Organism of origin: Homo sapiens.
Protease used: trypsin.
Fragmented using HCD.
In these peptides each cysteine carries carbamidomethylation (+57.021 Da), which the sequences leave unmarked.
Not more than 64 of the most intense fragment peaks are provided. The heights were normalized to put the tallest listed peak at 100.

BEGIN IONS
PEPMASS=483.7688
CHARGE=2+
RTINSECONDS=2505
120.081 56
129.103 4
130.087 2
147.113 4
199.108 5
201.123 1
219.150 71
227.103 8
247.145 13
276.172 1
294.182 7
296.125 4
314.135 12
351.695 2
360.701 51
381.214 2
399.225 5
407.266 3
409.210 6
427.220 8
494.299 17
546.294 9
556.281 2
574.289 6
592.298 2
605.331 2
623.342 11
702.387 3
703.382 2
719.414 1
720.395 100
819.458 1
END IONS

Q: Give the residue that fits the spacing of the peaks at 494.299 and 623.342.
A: That is a gap of 129.043, so it matches glutamine (Q) with deamidation (residue mass 129.043).

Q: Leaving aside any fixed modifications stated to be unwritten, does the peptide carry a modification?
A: Yes. Modification entry: deamidation on Q4.

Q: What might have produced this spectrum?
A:
* FVPQ[+0.9840]SLFK (very strong, 99%)

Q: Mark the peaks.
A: 147.113 y1; 294.182 y2; 407.266 y3; 494.299 y4; 623.342 y5; 720.395 y6; 360.701 y6++; 819.458 y7; 247.145 b2; 129.103 y1-H2O; 130.087 y1-NH3; 276.172 y2-H2O; 605.331 y5-H2O; 702.387 y6-H2O; 351.695 y6-H2O++; 219.150 a2; 199.108 int PQ[+0.9840]-CO; 201.123 int SL; 227.103 int PQ[+0.9840]; 296.125 int PQ[+0.9840]S-H2O; 314.135 int PQ[+0.9840]S; 427.220 int PQ[+0.9840]SL; 574.289 int PQ[+0.9840]SLF; 120.081 Imm-F

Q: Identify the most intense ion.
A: m/z 720.395: y6, the last 6 residues (PQSLFK), charge 1+.

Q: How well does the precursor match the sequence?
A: The calculated m/z equals 483.7684; accordingly, the error equals +0.9 ppm.